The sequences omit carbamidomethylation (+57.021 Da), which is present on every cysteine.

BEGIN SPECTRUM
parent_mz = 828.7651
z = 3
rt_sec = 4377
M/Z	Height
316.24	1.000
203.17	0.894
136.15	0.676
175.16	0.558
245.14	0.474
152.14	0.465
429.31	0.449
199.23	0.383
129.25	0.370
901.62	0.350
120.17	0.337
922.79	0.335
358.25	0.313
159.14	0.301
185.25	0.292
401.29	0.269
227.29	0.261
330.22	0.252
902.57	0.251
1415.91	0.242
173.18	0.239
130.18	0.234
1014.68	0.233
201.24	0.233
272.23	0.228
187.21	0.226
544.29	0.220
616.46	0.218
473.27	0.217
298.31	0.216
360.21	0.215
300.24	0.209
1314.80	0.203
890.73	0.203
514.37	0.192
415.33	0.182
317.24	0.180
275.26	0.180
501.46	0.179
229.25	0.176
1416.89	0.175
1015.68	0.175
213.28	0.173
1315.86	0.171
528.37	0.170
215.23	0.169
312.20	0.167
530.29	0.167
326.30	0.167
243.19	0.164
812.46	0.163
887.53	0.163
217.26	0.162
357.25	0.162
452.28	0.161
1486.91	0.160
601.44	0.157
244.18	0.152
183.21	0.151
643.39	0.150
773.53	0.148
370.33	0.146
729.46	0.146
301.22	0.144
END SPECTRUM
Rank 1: WIFGAPPAGEITVDEGATAAILER (fairly high)
Modifications: none | Elemental formula: C113H174N28O35 | Calculated monoisotopic mass: 2483.2696 Da | Precursor error: +1.5 ppm | Share of listed intensity explained: 19% | Bond coverage: 6 of 23 | Source protein: Glutamate 5-kinase (proB, P0A7B7) | Protein's organism: Escherichia coli | Observed mass: 2483.273 Da
Marked peaks:
175.16 → y1
530.29 → y4
601.44 → y5
773.53 → y7
901.62 → y9
300.24 → b2
429.31 → b3-H2O
272.23 → a2
120.17 → Imm-F
159.14 → Imm-W
902.57 → y9 M+1

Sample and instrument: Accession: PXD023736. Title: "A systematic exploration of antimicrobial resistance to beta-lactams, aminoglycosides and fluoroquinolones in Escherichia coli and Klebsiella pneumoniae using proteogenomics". The sample derives from Escherichia coli. Overnight Mueller-Hinton II broth cultures pelleted; lysis in deoxycholate buffer with heat and sonication, reduction, alkylation, acetone precipitation, trypsin digestion; nano-LC C18 90-min gradient, Orbitrap Fusion Lumos DDA, HCD with ion trap MS/MS. Conditions of this sample: material: cell pellet; medium: Mueller-Hinton II broth; time: overnight culture. Protease: trypsin. Fragmentation: HCD; instrument: Orbitrap Fusion Lumos. Expect fragment mass errors of up to 0.5 m/z.